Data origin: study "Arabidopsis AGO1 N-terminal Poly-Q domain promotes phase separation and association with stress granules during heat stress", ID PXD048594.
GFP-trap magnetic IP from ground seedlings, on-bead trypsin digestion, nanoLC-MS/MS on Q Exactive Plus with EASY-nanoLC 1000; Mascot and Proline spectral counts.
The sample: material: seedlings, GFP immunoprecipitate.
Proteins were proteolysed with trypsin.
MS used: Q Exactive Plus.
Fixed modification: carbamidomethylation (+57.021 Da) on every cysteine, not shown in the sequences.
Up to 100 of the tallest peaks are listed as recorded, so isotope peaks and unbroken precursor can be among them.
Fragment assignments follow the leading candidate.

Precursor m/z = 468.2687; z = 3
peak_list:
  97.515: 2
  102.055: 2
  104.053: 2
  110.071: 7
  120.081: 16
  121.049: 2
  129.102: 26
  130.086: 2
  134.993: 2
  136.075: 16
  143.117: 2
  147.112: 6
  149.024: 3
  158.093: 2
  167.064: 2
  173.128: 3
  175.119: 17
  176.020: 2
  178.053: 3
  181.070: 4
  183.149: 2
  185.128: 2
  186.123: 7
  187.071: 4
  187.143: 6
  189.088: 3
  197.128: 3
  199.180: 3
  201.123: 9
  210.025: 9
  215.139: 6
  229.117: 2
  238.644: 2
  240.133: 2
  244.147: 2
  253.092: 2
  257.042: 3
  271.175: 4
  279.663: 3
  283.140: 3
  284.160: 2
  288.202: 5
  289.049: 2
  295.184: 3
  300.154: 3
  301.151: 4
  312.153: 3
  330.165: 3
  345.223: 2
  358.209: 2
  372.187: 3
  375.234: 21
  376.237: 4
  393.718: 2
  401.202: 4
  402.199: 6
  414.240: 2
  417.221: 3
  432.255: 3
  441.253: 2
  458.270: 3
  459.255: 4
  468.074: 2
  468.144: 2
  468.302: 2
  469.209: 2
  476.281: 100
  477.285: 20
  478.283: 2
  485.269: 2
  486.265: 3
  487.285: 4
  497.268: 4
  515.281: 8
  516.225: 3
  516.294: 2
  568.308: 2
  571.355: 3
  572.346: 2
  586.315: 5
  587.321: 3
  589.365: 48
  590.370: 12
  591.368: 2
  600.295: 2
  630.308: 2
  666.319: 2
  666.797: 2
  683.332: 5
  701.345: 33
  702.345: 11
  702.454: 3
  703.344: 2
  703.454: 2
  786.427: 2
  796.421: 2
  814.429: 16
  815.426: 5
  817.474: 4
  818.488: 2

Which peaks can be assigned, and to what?
175.119: y(1) +R
288.202: y(2) +I
375.234: y(3) +S
476.281: y(4) +T
238.644: y(4) 2+
589.365: y(5) +I
295.184: y(5) 2+
702.454: y(6) +I
817.474: y(7) +D
186.123: b(2) +GK
301.151: b(3) +D
402.199: b(4) +T
515.281: b(5) +I
586.315: b(6) +A
701.345: b(7) +D
814.429: b(8) +I
158.093: y(1)-NH3
271.175: y(2)-NH3
358.209: y(3)-NH3
458.270: y(4)-H2O
459.255: y(4)-NH3
571.355: y(5)-H2O
283.140: b(3)-H2O
497.268: b(5)-H2O
568.308: b(6)-H2O
683.332: b(7)-H2O
796.421: b(8)-H2O
487.285: a(5)
173.128: int SI-CO
185.128: int IA
187.071: int AD
187.143: int TI-CO
189.088: int TS
197.128: int TI-H2O
201.123: int SI
215.139: int TI
229.117: int DI
300.154: int IAD
312.153: int DTI-H2O
330.165: int DTI
401.202: int DTIA
376.237: y(3) iso1
477.285: y(4) iso1
587.321: b(6) iso1
590.370: y(5) iso1
591.368: y(5) iso2
702.345: b(7) iso1
703.344: b(7) iso2
703.454: y(6) iso1
815.426: b(8) iso1

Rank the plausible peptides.
GKDTIADIITSIR
Posterior probability: 99%